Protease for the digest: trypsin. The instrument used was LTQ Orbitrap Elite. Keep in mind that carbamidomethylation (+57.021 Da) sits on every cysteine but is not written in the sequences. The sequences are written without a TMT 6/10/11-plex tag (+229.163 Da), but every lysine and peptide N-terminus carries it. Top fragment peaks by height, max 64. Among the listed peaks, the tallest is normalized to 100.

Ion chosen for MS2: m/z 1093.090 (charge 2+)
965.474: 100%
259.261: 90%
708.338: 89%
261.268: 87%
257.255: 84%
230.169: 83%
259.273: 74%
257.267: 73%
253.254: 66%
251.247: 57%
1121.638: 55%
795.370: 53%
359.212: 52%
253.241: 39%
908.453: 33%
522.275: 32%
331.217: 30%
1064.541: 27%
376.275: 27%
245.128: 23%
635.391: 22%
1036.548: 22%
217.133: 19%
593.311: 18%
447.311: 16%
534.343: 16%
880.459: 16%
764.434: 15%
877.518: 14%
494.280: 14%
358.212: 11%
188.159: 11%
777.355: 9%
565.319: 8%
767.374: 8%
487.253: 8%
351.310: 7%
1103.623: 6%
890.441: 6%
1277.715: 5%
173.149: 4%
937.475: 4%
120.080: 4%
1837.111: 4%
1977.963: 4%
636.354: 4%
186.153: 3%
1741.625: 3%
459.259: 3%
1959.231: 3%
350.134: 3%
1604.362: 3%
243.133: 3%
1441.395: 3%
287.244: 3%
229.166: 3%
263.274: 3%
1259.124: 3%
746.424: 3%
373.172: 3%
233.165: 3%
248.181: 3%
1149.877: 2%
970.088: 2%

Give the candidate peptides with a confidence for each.
EYADSLGVPFLETSAK
Certainty: confident

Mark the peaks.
{"965.474": "b7", "708.338": "b4", "230.169": "tag ion", "1121.638": "y8", "795.370": "b5", "359.212": "b1", "908.453": "b6", "522.275": "b2", "331.217": "a1", "1064.541": "b8", "376.275": "y1", "245.128": "int. PF", "635.391": "y4", "1036.548": "a8", "217.133": "int. PF-CO", "593.311": "b3", "447.311": "y2", "534.343": "y3", "880.459": "a6", "764.434": "y5", "877.518": "y6", "494.280": "a2", "358.212": "int. PFL", "777.355": "b5-H2O", "565.319": "a3", "767.374": "a5", "487.253": "int. PFLE", "1103.623": "y8-H2O", "890.441": "b6-H2O", "1277.715": "y10", "937.475": "a7", "120.080": "F immonium", "350.134": "int. YAD", "243.133": "int. LE", "746.424": "y5-H2O", "373.172": "int. DSLG"}

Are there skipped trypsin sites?
None.

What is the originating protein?
Ras-related protein Rab-1A (MGAL_10B072540, A0A8B6HND2), residues 131 to 146.

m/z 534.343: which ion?
The ion at m/z 534.343 is y3, corresponding to the last 3 residues (SAK), charge 1+.